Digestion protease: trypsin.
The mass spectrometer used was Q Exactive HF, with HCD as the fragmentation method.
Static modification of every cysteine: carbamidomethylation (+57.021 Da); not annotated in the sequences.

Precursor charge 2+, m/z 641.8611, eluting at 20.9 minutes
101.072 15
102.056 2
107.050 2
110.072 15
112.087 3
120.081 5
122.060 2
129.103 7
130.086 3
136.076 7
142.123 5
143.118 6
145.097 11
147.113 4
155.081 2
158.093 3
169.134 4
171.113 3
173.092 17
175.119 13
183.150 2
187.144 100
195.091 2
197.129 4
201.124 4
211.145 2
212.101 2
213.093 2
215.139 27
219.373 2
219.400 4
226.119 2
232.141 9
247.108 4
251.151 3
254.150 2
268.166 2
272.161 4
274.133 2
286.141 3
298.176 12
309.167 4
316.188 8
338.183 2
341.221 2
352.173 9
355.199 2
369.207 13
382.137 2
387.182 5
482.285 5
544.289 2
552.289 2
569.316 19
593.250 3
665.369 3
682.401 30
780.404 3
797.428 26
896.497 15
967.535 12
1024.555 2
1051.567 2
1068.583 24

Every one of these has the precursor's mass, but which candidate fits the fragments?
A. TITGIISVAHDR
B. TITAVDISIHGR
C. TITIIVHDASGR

Answer: B (TITAVDISIHGR). b and y ion matches: 6 for A, 11 for B and 7 for C.

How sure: confident
Annotated peaks: 175.119 = y1; 232.141 = y2; 482.285 = y4; 569.316 = y5; 682.401 = y6; 797.428 = y7; 896.497 = y8; 967.535 = y9; 1068.583 = y10; 215.139 = b2; 316.188 = b3; 158.093 = y1-NH3; 352.173 = y3-NH3; 552.289 = y5-NH3; 665.369 = y6-NH3; 780.404 = y7-NH3; 197.129 = b2-H2O; 298.176 = b3-H2O; 187.144 = a2; 143.118 = internal AV-CO; 145.097 = internal TA-CO; 155.081 = internal TA-H2O; 171.113 = internal AV; 173.092 = internal TA; 201.124 = internal IS; 251.151 = internal IH; 254.150 = internal TAV-H2O; 272.161 = internal TAV; 286.141 = internal AVD; 338.183 = internal SIH; 110.072 = imm. H; 112.087 = imm. R-NH3